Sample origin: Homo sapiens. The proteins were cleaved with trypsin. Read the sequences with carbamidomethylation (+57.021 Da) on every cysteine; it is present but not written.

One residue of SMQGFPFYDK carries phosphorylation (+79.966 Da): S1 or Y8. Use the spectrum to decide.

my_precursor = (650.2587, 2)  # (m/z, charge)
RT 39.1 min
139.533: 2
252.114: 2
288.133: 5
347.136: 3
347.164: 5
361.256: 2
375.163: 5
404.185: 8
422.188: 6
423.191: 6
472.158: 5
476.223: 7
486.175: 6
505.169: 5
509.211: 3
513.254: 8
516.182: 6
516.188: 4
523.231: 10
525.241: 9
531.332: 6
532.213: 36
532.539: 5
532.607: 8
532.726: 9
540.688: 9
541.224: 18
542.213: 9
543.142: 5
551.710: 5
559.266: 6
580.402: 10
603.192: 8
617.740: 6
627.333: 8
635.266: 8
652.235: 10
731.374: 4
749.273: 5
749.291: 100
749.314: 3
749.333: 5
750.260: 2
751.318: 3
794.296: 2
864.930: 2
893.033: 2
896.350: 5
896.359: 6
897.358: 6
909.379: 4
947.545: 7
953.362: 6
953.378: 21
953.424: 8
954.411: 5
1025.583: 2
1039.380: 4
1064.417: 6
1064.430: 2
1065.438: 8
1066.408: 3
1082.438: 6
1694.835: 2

The evidence from y8++ at 541.224, y5 at 749.291 and y7 at 953.378 fits Y8 and not S1. Modified at Y8: SMQGFPFY[Phospho]DK.

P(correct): 99%
Explained peaks:
  347.136 b3
  505.169 y3
  532.213 y8-H2O++
  541.224 y8++
  652.235 y4
  749.291 y5
  896.359 y6
  897.358 y6 isotope
  953.378 y7
  1064.417 y8-NH3